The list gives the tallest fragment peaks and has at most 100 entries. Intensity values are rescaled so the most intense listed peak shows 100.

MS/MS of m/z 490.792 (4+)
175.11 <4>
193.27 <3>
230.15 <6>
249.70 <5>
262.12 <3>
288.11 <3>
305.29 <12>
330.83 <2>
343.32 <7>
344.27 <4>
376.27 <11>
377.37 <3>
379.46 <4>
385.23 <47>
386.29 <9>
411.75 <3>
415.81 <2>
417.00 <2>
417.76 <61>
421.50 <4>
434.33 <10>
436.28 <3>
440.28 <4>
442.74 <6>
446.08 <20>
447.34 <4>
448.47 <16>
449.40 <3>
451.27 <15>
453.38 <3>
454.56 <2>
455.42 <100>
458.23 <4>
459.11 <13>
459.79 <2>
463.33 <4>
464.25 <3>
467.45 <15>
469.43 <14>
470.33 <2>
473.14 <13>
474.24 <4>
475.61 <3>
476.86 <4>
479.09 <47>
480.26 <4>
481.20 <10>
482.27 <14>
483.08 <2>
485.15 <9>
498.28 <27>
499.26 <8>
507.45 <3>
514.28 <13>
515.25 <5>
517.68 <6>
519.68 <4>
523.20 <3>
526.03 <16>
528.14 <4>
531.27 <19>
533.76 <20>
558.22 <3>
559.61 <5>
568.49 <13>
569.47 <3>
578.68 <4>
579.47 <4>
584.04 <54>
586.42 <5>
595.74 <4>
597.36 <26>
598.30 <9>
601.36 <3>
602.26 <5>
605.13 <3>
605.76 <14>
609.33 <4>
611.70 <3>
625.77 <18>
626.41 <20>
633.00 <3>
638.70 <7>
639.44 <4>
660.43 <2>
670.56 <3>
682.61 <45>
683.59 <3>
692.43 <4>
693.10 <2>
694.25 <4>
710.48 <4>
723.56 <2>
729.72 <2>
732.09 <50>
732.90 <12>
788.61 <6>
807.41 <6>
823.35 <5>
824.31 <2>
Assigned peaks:
y1: 175.11
y2: 288.11
y3: 385.23
y3 13C: 386.29
b8^3+: 417.76
b9^3+: 455.42
y4: 498.28
y4 13C: 499.26
b7^2+: 568.49
y5: 597.36
y5 13C: 598.30
b8^2+: 625.77
b9^2+: 682.61
y6: 710.48
b10^2+: 732.09
Putative peptide: [TMT6plex]-QILEREHDLVLPIR (0.99)
Elemental formula: C85[13C]4H151N24[15N]O24 | Calculated monoisotopic mass: 1959.1468 Da | Explained intensity: 41% | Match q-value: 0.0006 | From protein: Fatty acid synthase (Fasn, P12785) | Protein positions: 2159-2172 | Taxon: Rattus norvegicus | Observed mass: 1959.139 Da

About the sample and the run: Species of origin: Rattus norvegicus. Conditions of this sample: strain: Han Wistar (RjHan:WI); time: 12 weeks on diet; diet: CDAA and CSAA animals mixed in one TMT plex. Digest: trypsin. Instrument and fragmentation method: Orbitrap Fusion Lumos, CID. Expect fragment mass errors of up to 0.5 m/z.